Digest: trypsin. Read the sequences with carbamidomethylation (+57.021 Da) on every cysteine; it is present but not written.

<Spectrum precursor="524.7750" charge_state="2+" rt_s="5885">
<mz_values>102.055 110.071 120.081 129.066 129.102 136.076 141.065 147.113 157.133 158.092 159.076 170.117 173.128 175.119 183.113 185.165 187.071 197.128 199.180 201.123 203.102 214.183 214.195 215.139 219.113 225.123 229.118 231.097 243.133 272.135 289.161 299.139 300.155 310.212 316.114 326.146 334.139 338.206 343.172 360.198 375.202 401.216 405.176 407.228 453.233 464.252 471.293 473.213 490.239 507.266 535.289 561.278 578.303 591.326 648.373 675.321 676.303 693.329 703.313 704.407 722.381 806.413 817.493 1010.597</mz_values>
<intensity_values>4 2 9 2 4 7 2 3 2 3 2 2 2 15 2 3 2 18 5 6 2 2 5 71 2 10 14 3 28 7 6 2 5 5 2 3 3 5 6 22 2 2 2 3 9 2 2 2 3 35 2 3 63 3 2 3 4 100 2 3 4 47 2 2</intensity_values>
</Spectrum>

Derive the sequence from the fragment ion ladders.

The precursor ion (m/z 524.7750, charge 2+) has a neutral mass of 1047.535 Da.

y ladder, starting at 19.018 for water plus a proton, read from the C-terminus:
y1 175.119: +156.101 = R
y2 289.161: +114.042 = N
y3 360.198: +71.037 = A
y4 507.266: +147.068 = F
y5 578.303: +71.037 = A
y6 693.329: +115.026 = D
y7 806.413: +113.084 = L/I
From: last y ion; to: whole peptide (MH+); difference: 242.13 = a mass that would fit E + L/I, or K + N

Partial sequence: [242.13 Da]LDAFANR. Leu and Ile weigh the same, so both are written L.

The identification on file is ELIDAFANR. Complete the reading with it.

EL weighs 242.127, for the gap of 242.13.
Its calculated mass is 1047.535 Da, and the precursor gives 1047.535.

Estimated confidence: 99%
Ion assignments: 175.12 y1 | 289.16 y2 | 360.20 y3 | 507.27 y4 | 578.30 y5 | 693.33 y6 | 806.41 y7 | 243.13 b2 | 158.09 y1-NH3 | 272.14 y2-NH3 | 343.17 y3-NH3 | 490.24 y4-NH3 | 561.28 y5-NH3 | 675.32 y6-H2O | 676.30 y6-NH3 | 225.12 b2-H2O | 338.21 b3-H2O | 453.23 b4-H2O | 102.06 a1 | 215.14 a2 | 159.08 internal-DA-CO | 187.07 internal-DA | 201.12 internal-ID-CO | 219.11 internal-AF | 229.12 internal-ID | 300.16 internal-IDA | 334.14 internal-DAF | 405.18 internal-DAFA | 120.08 immonium F